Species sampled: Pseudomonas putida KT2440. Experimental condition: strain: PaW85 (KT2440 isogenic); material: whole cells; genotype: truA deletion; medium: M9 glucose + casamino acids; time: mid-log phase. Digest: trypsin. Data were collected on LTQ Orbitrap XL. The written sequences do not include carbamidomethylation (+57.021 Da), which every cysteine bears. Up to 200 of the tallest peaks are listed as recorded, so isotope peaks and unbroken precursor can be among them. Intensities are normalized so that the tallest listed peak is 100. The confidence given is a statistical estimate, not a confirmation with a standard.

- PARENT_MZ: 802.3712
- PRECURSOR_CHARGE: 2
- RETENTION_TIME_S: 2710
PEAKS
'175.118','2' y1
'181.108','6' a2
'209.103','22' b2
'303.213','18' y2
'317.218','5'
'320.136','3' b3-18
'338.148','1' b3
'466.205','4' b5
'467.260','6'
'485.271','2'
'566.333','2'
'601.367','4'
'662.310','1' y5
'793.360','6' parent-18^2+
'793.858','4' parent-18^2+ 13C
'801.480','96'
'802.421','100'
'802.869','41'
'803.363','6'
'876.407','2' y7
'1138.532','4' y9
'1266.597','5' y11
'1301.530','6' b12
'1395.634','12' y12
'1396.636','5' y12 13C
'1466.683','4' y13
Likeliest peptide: HAEGAYVVDEDDKR (prob. 0.99)
Calculated mass: 1602.7274 Da; Mass error: +0.3 ppm; Intensity explained: 29%; From protein: Glutamate-1-semialdehyde 2,1-aminomutase (hemL, Q88DP0); Location: 38-51; Species: Pseudomonas putida; Neutral mass: 1602.728 Da; Residues whose order the peaks leave open: G4-A5, Y6-V7, V8-D9, E10-D12